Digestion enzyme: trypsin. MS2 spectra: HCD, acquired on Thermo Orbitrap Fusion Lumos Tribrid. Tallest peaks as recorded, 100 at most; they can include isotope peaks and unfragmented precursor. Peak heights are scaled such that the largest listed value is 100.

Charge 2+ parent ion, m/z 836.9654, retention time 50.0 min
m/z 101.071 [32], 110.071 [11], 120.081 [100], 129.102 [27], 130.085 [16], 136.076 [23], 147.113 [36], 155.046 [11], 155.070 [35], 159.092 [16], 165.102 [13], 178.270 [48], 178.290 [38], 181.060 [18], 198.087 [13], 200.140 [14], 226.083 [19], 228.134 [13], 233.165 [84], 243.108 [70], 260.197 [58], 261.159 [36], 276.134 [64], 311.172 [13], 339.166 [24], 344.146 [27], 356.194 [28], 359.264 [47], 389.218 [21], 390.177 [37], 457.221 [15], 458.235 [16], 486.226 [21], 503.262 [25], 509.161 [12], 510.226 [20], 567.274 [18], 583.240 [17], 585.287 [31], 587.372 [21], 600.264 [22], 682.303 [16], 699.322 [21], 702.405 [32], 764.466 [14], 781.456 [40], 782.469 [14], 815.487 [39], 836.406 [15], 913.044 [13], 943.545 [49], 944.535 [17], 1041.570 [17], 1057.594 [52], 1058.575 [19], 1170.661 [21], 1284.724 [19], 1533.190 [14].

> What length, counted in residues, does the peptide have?
It has 15 residues.

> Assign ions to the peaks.
* 147.113 = y(1) +K
* 260.197 = y(2) +L
* 359.264 = y(3) +V
* 587.372 = y(5) +EV
* 702.405 = y(6) +D
* 815.487 = y(7) +L
* 943.545 = y(9) +GA
* 1057.594 = y(10) +N
* 1170.661 = y(11) +L
* 1284.724 = y(12) +N
* 261.159 = b(2) +IF
* 389.218 = b(3) +Q
* 503.262 = b(4) +N
* 129.102 = y(1)-H2O
* 130.085 = y(1)-NH3
* 233.165 = a(2)
* 200.140 = internal NL-CO
* 228.134 = internal NL
* 243.108 = internal QN
* 276.134 = internal FQ
* 344.146 = internal DEV
* 356.194 = internal QNL
* 390.177 = internal FQN
* 101.071 = Q immonium
* 120.081 = F immonium

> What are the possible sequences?
1) IFQNLNGALDEVVLK	0.99

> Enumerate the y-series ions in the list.
y1, y2, y3, y5, y6, y7, y9, y10, y11 and y12.